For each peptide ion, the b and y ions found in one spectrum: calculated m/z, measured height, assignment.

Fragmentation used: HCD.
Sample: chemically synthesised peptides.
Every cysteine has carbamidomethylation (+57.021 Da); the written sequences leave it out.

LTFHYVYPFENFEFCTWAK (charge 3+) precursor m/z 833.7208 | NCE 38
147.113|23 <y1+> / 215.139|3 <b2+> / 218.150|33 <y2+> / 404.229|42 <y3+>
499.266|41 <b4+> / 505.277|40 <y4+> / 511.261|8 <b8++> / 649.316|2 <b10++>
662.330|82 <b5+> / 665.308|48 <y5+> / 761.398|100 <b6+> / 812.376|67 <y6+>
924.461|93 <b7+> / 941.419|39 <y7+> / 1088.487|15 <y8+> / 1168.583|8 <b9+>
1202.530|12 <y9+> / 1331.573|3 <y10+>

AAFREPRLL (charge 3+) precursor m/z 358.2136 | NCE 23
132.102|1 <y1+> / 143.081|7 <b2+> / 392.245|3 <y6++> / 414.727|2 <b7++>
465.780|100 <y7++> / 471.269|1 <b8++> / 498.340|9 <y4+> / 501.298|97 <y8++>
627.382|2 <y5+>

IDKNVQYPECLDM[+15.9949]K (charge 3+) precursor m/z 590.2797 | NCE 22
229.118|5 <b2+> / 294.148|8 <y2+> / 341.649|2 <y5++> / 349.695|17 <b6++>
431.227|24 <b7++> / 454.696|100 <y7++> / 471.256|2 <b4+> / 479.753|2 <b8++>
522.259|4 <y4+> / 536.228|27 <y8++> / 544.275|4 <b9++> / 570.325|5 <b5+>
600.257|2 <y9++> / 624.290|1 <b10++> / 682.290|11 <y5+> / 698.383|29 <b6+>
738.345|2 <b12++> / 770.860|10 <y12++> / 811.332|9 <y6+> / 828.374|21 <y13++>
861.446|28 <b7+> / 908.385|67 <y7+> / 1071.448|10 <y8+>

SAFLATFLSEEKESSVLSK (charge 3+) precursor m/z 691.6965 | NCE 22
147.113|5 <y1+> / 159.076|15 <b2+> / 306.145|30 <b3+> / 419.229|12 <b4+>
490.266|6 <b5+> / 591.314|2 <b6+> / 611.812|4 <y11++> / 668.354|8 <y12++>
738.382|3 <b7+> / 741.888|15 <y13++> / 749.404|14 <y7+> / 792.412|45 <y14++>
827.930|100 <y15++> / 884.472|55 <y16++> / 958.007|47 <y17++>